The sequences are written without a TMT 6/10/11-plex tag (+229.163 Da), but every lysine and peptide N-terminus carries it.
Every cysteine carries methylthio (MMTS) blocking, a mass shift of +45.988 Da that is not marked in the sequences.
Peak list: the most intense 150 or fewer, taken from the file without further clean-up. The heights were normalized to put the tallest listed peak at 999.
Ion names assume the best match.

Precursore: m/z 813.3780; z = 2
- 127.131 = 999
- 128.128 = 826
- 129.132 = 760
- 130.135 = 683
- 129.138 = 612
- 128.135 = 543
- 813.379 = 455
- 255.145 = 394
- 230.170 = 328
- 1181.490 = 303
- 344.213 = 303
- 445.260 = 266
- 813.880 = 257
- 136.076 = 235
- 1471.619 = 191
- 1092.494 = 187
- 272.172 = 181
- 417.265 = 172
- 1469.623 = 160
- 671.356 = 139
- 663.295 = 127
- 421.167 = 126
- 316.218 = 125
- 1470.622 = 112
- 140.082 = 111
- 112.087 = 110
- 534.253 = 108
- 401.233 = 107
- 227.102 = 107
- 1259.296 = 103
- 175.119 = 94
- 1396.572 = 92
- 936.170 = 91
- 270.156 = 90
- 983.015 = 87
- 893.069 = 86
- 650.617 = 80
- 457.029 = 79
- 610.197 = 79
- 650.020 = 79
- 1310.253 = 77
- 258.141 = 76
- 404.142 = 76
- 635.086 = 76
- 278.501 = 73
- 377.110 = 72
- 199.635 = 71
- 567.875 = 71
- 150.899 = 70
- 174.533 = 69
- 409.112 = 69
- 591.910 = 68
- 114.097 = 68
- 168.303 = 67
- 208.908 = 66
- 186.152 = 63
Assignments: R-NH3 immonium 112.087, reporter 127.131, reporter 128.128, reporter 128.135, reporter 129.132, reporter 129.138, reporter 130.135, Y immonium 136.076, y1 175.119, int(PE) 227.102, intact tag 230.170, y2-NH3 255.145, y2 272.172, a1 316.218, b1 344.213, y3-NH3 404.142, a2 417.265, y3 421.167, b2 445.260, y4 534.253, y5 663.295, b4 671.356, prec++ 813.379, prec++ isotope 813.880, b7 1092.494, y9 1181.490
Putative peptide: NTPEYEELCPR (prob. 0.99)
Calculated mass: 1624.7428 Da
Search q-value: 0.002
From protein: Fibrillin-1 (FBN1, G1SKM2)
Precursor neutral mass: 1624.741 Da
Order taken from the database: P3-E4, Y5-E6

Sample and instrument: The sample under study is from Oryctolagus cuniculus. Recorded for this sample: strain: New Zealand White; material: left ventricular myocardium; tmt channels: daunorubicin-treated and saline control, 3 animals each. The enzyme used for digestion was trypsin. Instrument: Q Exactive, HCD.